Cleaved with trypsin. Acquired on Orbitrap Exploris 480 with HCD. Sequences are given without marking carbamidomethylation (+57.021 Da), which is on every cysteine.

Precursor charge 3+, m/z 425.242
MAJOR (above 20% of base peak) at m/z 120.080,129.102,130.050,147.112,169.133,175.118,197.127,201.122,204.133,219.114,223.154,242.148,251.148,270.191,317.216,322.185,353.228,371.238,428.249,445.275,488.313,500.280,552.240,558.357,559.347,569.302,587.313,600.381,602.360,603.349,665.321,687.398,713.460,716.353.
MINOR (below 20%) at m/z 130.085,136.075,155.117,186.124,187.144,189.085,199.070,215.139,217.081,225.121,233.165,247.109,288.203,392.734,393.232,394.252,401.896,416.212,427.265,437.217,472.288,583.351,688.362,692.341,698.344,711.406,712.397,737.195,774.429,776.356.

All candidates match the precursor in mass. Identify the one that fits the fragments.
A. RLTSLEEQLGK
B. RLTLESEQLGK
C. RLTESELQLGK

C
The number of matched b and y ions is 7 for A, 7 for B and 13 for C.

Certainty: very strong
Peak labels: 129.102 -> y1-H2O, 130.085 -> y1-NH3, 147.112 -> y1, 186.124 -> b3++, 204.133 -> y2, 270.191 -> b2, 317.216 -> y3, 353.228 -> b3-H2O, 371.238 -> b3, 427.265 -> y4-H2O, 428.249 -> y4-NH3, 445.275 -> y4, 472.288 -> a4, 500.280 -> b4, 558.357 -> y5, 569.302 -> b5-H2O, 587.313 -> b5, 687.398 -> y6, 688.362 -> a6, 698.344 -> b6-H2O, 716.353 -> b6, 774.429 -> y7